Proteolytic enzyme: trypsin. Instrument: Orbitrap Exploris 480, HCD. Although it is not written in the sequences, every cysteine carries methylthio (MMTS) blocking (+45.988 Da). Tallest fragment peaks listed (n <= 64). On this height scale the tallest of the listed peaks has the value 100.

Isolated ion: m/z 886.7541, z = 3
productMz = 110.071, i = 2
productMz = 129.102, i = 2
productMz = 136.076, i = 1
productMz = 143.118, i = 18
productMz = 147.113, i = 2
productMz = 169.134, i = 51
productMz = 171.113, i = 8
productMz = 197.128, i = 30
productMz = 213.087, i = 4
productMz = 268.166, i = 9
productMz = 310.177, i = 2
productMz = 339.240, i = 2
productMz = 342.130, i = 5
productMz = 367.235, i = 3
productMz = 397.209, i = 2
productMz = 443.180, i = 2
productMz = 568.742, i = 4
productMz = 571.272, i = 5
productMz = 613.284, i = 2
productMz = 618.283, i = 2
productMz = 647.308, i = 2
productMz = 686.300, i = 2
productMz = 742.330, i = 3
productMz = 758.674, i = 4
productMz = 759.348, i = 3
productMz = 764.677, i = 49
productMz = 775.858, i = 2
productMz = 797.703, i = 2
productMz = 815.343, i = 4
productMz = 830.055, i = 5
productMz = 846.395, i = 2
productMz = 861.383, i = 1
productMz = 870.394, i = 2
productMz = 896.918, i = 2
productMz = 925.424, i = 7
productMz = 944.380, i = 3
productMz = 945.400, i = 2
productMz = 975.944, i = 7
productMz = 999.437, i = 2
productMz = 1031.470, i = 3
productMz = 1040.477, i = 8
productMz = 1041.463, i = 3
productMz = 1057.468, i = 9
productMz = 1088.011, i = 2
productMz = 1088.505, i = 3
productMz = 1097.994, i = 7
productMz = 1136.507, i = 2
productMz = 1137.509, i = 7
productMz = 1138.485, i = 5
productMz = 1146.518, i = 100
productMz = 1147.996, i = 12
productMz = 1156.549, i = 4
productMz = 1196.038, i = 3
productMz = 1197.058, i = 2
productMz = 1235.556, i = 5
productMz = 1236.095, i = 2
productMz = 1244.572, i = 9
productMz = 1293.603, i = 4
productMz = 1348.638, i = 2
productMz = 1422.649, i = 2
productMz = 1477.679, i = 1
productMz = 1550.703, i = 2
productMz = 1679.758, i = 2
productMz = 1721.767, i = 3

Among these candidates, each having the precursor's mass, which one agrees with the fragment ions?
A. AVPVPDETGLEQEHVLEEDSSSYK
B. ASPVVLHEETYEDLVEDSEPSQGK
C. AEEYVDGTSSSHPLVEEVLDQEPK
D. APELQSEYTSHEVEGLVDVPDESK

Final answer: A, AVPVPDETGLEQEHVLEEDSSSYK. Count the b and y ions that match: 27 for A, 1 for B, 1 for C and 1 for D.

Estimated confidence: confident, 99%
Ions assigned: y20++ 1146.518, int VP-CO 169.134, int VP 197.128, a2 143.118, y22++ 1244.572, b3 268.166, y9 1057.468, y18++ 1040.477, b2 171.113, y20-H2O++ 1137.509, y17++ 975.944, y19++ 1097.994, y16++ 925.424, y22+++ 830.055, y5 571.272, int PDE 342.130, y22-H2O++ 1235.556, int PD 213.087, y11 1293.603, y10 1156.549, y7 815.343, y21++ 1196.038, y8 944.380, b20++ isotope 1088.505, y18-H2O++ 1031.470, b4 367.235, y1 147.113, y14 1679.758, imm(H) 110.071, int PDET 443.180, b13-NH3 1348.638, y1-H2O 129.102, y6 686.300, y21+++ 797.703, a4 339.240, b20++ 1088.011, int PDETGL 613.284, y12 1422.649, y13 1550.703, y3 397.209, y13++ 775.858, y15++ 896.918, y11++ 647.308, y2 310.177, imm(Y) 136.076